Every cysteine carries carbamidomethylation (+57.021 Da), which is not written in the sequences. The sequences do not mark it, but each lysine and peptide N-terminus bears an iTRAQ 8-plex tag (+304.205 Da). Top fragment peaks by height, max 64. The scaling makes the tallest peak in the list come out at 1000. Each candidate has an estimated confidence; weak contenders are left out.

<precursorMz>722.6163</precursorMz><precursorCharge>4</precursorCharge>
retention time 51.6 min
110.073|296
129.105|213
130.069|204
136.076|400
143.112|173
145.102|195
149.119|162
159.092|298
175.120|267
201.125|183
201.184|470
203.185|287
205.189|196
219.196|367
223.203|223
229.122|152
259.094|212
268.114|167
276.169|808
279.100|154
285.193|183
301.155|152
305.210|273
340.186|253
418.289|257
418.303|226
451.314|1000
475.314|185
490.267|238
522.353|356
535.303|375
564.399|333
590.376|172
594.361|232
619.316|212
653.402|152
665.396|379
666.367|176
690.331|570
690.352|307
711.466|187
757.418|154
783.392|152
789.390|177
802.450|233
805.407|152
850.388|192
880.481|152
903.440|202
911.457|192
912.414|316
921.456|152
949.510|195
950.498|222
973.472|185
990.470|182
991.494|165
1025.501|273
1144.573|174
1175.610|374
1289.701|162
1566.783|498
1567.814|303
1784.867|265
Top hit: AAFAHFPELYDFALSNVAEVDTR (secure)
Formula: C126[13C]7H195N32[15N]O39 | Calculated monoisotopic mass: 2886.4495 Da | Precursor mass error: -4.6 ppm | Bonds covered: 15 of 22 | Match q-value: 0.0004 | Organism: Felis catus
Peak identities: 110.07 [imm. H]; 136.08 [imm. Y]; 175.12 [y(1)]; 276.17 [y(2)]; 301.16 [y(5)-H2O^2+]; 340.19 [int PEL]; 490.27 [y(4)]; 594.36 [b(3)]; 619.32 [y(5)]; 665.40 [b(4)]; 690.35 [y(6)]; 802.45 [b(5)]; 903.44 [y(8)]; 921.46 [y(16)^2+]; 949.51 [b(6)]; 973.47 [y(9)-NH3]; 990.47 [y(9)]; 1175.61 [b(8)]; 1566.78 [b(11)]; 1784.87 [b(13)]

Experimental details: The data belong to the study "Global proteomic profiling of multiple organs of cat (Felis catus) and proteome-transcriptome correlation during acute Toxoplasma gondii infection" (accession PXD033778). Sample: Felis catus. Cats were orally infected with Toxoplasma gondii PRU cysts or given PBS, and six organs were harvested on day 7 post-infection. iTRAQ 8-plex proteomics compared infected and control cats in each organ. Conditions of this sample: time: 7 days post-infection. Enzymatic digestion was performed using trypsin. Measurements were performed with TripleTOF 5600 as the instrument.